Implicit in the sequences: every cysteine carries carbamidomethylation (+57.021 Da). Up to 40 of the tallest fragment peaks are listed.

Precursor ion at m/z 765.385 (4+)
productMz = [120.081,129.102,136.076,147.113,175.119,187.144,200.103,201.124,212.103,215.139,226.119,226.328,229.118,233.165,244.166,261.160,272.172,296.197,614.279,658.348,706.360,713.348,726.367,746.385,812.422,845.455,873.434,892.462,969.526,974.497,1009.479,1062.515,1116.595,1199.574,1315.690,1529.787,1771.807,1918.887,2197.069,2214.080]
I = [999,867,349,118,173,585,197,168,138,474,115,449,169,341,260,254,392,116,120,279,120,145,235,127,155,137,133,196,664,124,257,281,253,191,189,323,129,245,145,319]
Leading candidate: IFVGNSQVPVVFENTDLHSYVVMNHGR
Reliability: 0.90
Mods: none
Theoretical neutral mass: 3057.5131 Da
Cleavages seen: 12 of 26
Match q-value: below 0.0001
Source protein: Nidogen 1 (Nid1, F1LM84)
Species: Rattus norvegicus
Stretches of unproven order: I1-F2, V3-Q7, P9-V10, E13-L17, S19-Y20, M23-G26
Explained peaks: {"y1 +R": 175.12, "y5": 614.28, "y6 +V": 713.35, "y7 +V": 812.42, "y9 +SY": 1062.52, "y10 +H": 1199.57, "y15": 1771.81, "y16 +F": 1918.89, "y17++ +V": 1009.48, "y19 +PV": 2214.08, "b2 +IF": 261.16, "b7": 746.39, "b8 +V": 845.46, "y19-NH3": 2197.07, "a2": 233.17, "int(VPV)": 296.20, "immonium F": 120.08, "immonium Y": 136.08}

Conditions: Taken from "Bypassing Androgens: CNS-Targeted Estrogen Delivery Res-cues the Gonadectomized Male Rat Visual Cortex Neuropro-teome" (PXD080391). The sample was obtained from Rattus norvegicus. Visual cortex homogenized in 8 M urea, reduced, alkylated, trypsin digested, C18 cleanup; nanoLC on PepMap Neo C18 with Orbitrap Exploris 480, positive mode, DDA (90 min gradient) and DIA (60 min, variable 8 m/z windows). Experimental condition: strain: Brown Norway; material: visual cortex; treatment: orchiectomy. Digestion was done with trypsin. The instrument was Orbitrap Exploris 480.